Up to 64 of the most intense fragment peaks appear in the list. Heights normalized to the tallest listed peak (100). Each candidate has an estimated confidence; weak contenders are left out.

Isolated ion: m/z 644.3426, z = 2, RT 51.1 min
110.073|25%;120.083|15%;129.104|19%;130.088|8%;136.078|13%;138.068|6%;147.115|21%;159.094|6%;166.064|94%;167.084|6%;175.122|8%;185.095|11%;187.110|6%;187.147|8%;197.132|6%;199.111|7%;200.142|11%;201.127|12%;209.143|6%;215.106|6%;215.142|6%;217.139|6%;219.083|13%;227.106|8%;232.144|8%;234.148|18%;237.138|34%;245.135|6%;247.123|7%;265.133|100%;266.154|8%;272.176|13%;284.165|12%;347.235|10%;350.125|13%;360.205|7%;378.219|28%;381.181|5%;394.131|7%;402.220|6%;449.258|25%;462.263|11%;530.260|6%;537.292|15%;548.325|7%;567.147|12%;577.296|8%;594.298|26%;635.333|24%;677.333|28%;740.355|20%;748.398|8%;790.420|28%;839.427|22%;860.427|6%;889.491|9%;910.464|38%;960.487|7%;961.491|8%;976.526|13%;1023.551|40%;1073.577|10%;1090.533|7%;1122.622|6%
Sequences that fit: {"VDPSVIFEEPR": "almost certain, 99%"}
Modifications: none; Molecular formula: C58H90N14O19; Monoisotopic mass: 1286.6507 Da; Precursor mass error: +15.5 ppm; Explained intensity: 20%; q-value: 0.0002; From protein: Epoxyqueuosine reductase (queG, A0A1D2KBD5); Protein positions: 58-68; Taxon: Brochothrix thermosphacta
Annotated peaks: 120.08 F immonium | 175.12 y1 | 187.11 a2 | 215.11 b2 | 272.18 y2 | 284.17 a3 | 381.18 b4-H2O | 530.26 y4 | 537.29 y9²⁺ | 635.33 prec-H2O²⁺ | 677.33 y5 | 790.42 y6 | 889.49 y7 | 976.53 y8 | 1073.58 y9

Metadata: Conditions of this sample: material: bacterial cells; medium: meat simulation medium; time: exponential growth phase. Proteolytic enzyme: trypsin. Measured on Q Exactive HF-X (HCD).